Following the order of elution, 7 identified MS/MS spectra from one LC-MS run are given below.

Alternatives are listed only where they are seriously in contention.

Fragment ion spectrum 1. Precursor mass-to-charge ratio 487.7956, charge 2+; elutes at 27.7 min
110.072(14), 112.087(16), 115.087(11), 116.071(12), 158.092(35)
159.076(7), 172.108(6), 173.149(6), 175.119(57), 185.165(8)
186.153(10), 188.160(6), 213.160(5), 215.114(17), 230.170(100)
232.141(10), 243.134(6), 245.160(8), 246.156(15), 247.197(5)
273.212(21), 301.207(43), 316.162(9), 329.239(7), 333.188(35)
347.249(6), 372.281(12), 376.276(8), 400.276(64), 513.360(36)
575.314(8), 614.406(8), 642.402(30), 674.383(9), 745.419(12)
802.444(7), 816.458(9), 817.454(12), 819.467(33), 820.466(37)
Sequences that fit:
* (tmt)-AVIETGR, 99%
Interpreted peaks: [(175.119, "y1"), (232.141, "y2"), (333.188, "y3"), (575.314, "y5"), (674.383, "y6"), (301.207, "b1"), (400.276, "b2"), (513.360, "b3"), (642.402, "b4"), (158.092, "y1-NH3"), (215.114, "y2-NH3"), (316.162, "y3-NH3"), (273.212, "a1"), (372.281, "a2"), (614.406, "a4"), (159.076, "internal TG"), (185.165, "internal VI-CO"), (213.160, "internal VI"), (243.134, "internal IE"), (112.087, "R-NH3 immonium"), (230.170, "tag ion")]

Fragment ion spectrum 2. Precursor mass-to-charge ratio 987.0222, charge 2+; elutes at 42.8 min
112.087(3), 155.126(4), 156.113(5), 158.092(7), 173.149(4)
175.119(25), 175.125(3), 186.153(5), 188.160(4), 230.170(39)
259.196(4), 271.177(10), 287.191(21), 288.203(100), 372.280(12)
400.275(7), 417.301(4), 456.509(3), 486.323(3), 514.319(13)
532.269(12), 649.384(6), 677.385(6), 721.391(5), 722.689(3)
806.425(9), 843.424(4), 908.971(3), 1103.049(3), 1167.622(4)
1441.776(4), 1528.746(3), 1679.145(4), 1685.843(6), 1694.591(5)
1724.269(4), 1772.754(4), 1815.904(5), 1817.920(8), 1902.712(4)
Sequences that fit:
* (tmt)-GINYEYK(tmt)DEDLR, 99%
Interpreted peaks: [(175.119, "y1"), (288.203, "y2"), (532.269, "y4"), (1167.622, "y7"), (287.191, "b1"), (400.275, "b2"), (514.319, "b3"), (677.385, "b4"), (806.425, "b5"), (1441.776, "b8"), (721.391, "b8 2+"), (1685.843, "b10"), (843.424, "b10 2+"), (158.092, "y1-NH3"), (271.177, "y2-NH3"), (259.196, "a1"), (372.280, "a2"), (486.323, "a3"), (649.384, "a4"), (112.087, "R-NH3 immonium"), (230.170, "tag ion")]

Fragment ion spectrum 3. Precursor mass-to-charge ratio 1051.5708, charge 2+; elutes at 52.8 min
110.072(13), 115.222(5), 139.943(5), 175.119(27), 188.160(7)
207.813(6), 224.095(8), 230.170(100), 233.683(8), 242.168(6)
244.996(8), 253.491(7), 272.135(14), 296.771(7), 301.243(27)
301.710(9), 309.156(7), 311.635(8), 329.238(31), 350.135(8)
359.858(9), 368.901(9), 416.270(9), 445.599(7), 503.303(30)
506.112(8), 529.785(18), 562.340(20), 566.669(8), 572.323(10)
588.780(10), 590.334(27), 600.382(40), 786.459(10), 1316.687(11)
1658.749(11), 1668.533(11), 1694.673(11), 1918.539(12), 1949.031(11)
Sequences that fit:
* (tmt)-VSSSPVSQGVETDIVVNR, 90%
Interpreted peaks: [(175.119, "y1"), (600.382, "y5"), (1316.687, "y12"), (329.238, "b1"), (416.270, "b2"), (503.303, "b3"), (590.334, "b4"), (786.459, "b6"), (272.135, "y2-NH3"), (572.323, "b4-H2O"), (301.243, "a1"), (562.340, "a4"), (230.170, "tag ion")]

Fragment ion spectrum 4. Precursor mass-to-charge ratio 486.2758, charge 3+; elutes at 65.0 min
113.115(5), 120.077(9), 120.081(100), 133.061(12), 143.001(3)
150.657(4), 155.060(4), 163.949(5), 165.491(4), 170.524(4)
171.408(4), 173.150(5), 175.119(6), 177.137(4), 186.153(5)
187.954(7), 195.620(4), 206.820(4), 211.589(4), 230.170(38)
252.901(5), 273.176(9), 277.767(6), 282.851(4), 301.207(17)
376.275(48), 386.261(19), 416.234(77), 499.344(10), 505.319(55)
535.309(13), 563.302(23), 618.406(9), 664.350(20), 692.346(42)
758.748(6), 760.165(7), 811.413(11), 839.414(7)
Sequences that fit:
* (tmt)-ADFEFLEK(tmt), 99%
Interpreted peaks: [(376.275, "y1"), (505.319, "y2"), (618.406, "y3"), (301.207, "b1"), (416.234, "b2"), (563.302, "b3"), (692.346, "b4"), (839.414, "b5"), (535.309, "a3"), (664.350, "a4"), (811.413, "a5"), (120.081, "F immonium"), (230.170, "tag ion")]

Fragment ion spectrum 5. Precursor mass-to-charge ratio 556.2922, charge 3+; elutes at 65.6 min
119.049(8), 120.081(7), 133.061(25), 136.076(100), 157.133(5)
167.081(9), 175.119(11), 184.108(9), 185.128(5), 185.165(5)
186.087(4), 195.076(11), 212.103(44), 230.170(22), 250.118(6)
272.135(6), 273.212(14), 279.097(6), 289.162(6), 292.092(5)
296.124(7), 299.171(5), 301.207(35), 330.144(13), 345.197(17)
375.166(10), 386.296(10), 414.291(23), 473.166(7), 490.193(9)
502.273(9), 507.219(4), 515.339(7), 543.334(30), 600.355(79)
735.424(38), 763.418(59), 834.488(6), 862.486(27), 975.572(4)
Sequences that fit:
* (tmt)-AIEGYVLANPNYN, 99%
Interpreted peaks: [(133.061, "y1"), (296.124, "y2"), (507.219, "y4"), (301.207, "b1"), (414.291, "b2"), (543.334, "b3"), (600.355, "b4"), (763.418, "b5"), (862.486, "b6"), (975.572, "b7"), (279.097, "y2-NH3"), (490.193, "y4-NH3"), (273.212, "a1"), (386.296, "a2"), (515.339, "a3"), (735.424, "a5"), (834.488, "a6"), (157.133, "internal LA-CO"), (184.108, "internal NP-CO"), (185.128, "internal LA"), (186.087, "internal AN"), (212.103, "internal NP"), (299.171, "internal LAN"), (375.166, "internal PNY"), (136.076, "Y immonium"), (230.170, "tag ion")]

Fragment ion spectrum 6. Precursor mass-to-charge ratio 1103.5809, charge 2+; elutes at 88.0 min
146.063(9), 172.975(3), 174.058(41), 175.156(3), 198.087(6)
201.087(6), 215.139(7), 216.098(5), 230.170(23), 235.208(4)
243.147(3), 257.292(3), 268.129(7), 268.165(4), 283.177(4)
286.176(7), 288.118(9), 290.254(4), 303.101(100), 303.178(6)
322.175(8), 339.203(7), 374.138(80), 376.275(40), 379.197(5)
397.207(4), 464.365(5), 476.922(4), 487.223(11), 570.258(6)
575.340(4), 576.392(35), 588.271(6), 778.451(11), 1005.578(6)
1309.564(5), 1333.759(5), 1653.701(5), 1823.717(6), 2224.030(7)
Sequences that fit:
* (ac)-MEAITEGVNTINISDSIK(tmt), 99%
Interpreted peaks: [(376.275, "y1"), (576.392, "y3"), (778.451, "y5"), (1005.578, "y7"), (1333.759, "y10"), (174.058, "b1"), (303.101, "b2"), (374.138, "b3"), (487.223, "b4"), (588.271, "b5"), (570.258, "b5-H2O"), (146.063, "a1"), (198.087, "internal NT-H2O"), (201.087, "internal EA"), (215.139, "internal IT"), (216.098, "internal NT"), (268.165, "internal AIT-H2O"), (286.176, "internal AIT"), (288.118, "internal TEG"), (230.170, "tag ion")]

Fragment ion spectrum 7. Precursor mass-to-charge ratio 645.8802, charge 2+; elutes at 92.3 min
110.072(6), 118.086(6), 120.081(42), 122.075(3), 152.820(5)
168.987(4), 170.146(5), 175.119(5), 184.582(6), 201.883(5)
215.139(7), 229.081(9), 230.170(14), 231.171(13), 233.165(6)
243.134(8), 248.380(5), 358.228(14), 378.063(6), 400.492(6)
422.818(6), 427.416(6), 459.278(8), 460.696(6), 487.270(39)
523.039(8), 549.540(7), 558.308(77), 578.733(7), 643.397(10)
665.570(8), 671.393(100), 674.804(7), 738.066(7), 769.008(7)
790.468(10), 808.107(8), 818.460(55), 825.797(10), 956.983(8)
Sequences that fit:
* (tmt)-QEALFLELV, 99%
Interpreted peaks: [(118.086, "y1"), (231.171, "y2"), (358.228, "b1"), (487.270, "b2"), (558.308, "b3"), (671.393, "b4"), (818.460, "b5"), (459.278, "a2"), (643.397, "a4"), (790.468, "a5"), (215.139, "internal LE-CO"), (243.134, "internal LE"), (120.081, "F immonium"), (230.170, "tag ion")]

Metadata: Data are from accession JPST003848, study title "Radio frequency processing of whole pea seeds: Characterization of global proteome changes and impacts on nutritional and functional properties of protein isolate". The specimen is from Lathyrus oleraceus subsp. oleraceus. The sample: material: seed protein isolate. Proteins were proteolysed with trypsin. The instrument was Q Exactive, and the fragmentation method was HCD.